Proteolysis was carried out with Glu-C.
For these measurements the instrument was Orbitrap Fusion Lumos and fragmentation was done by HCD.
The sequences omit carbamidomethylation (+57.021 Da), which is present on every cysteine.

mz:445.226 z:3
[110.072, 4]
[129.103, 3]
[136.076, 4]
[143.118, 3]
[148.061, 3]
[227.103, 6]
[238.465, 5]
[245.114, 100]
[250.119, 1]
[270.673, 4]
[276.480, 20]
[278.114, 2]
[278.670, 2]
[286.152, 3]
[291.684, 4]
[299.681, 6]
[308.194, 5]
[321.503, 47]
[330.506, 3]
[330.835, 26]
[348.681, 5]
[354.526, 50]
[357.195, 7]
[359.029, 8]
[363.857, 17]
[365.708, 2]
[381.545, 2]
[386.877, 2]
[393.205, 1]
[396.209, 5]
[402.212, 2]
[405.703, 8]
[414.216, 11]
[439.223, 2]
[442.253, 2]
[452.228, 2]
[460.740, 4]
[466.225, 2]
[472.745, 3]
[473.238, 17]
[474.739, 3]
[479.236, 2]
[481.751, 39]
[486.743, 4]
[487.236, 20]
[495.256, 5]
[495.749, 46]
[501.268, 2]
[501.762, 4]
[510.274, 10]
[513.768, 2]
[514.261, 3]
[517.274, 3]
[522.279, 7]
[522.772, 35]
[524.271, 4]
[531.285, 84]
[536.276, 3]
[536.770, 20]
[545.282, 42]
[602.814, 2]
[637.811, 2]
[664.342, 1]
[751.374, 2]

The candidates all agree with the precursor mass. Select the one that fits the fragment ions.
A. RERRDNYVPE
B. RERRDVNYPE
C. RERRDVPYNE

Best fit: A
Matched b and y fragment ions: 9 for A, 7 for B and 5 for C.

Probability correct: 0.99
Ion assignments: 245.114 (y2) | 495.749 (b7²⁺) | 545.282 (b8²⁺) | 487.236 (b7-NH3²⁺) | 536.770 (b8-NH3²⁺) | 414.216 (b6²⁺) | 405.703 (b6-NH3²⁺) | 357.195 (b5²⁺) | 227.103 (y2-H2O) | 299.681 (b4²⁺) | 348.681 (b5-NH3²⁺) | 486.743 (b7-H2O²⁺) | 136.076 (immonium Y) | 286.152 (b2) | 148.061 (y1) | 536.276 (b8-H2O²⁺) | 439.223 (prec-H2O³⁺) | 442.253 (b3)